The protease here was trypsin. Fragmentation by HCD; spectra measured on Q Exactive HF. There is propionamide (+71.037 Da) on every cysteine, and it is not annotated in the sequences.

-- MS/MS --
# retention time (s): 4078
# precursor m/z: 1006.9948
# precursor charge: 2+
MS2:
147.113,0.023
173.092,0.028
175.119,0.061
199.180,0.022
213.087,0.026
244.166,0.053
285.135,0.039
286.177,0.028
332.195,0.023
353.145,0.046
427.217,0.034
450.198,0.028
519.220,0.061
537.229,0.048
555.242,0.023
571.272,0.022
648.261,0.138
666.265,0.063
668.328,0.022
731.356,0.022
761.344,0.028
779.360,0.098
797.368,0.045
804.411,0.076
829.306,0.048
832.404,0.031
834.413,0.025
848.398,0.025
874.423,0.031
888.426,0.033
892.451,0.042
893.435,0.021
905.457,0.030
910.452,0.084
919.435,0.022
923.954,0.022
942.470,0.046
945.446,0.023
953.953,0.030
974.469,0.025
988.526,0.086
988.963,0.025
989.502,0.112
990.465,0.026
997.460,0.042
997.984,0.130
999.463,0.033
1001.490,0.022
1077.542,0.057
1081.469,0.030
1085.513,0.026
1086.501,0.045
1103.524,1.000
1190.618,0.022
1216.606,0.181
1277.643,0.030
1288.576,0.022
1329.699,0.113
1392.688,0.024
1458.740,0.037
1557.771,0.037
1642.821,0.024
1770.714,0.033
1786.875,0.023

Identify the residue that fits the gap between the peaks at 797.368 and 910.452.
Gap 113.084: leucine or isoleucine (L/I), residue mass 113.084.

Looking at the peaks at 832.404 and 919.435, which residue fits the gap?
The spacing comes out at 87.031. That corresponds to serine (S), residue mass 87.032.

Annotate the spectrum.
* 175.12 = y1
* 353.15 = b4-H2O
* 427.22 = internal PSEL
* 450.20 = b5-H2O
* 537.23 = b6-H2O
* 555.24 = b6
* 731.36 = y6
* 779.36 = b8-H2O
* 797.37 = b8
* 832.40 = y7
* 892.45 = b9-H2O
* 910.45 = b9
* 919.44 = y8
* 942.47 = y18++
* 989.50 = b10-H2O
* 997.98 = prec-H2O++
* 1085.51 = y10-H2O
* 1086.50 = y10-NH3
* 1103.52 = y10
* 1216.61 = y11
* 1329.70 = y12
* 1458.74 = y13
* 1642.82 = y15
* 1786.88 = y17

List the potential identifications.
EPSGPSELIPSSTFSAHNR
Confidence in the match: secure

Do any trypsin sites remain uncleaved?
No site was missed.

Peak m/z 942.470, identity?
The peak at m/z 942.470 comes from y18++, that is, the last 18 residues (PSGPSELIPSSTFSAHNR), charge 2+.

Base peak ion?
The peak at m/z 1103.524 belongs to y10, i.e. the last 10 residues (PSSTFSAHNR), charge 1+.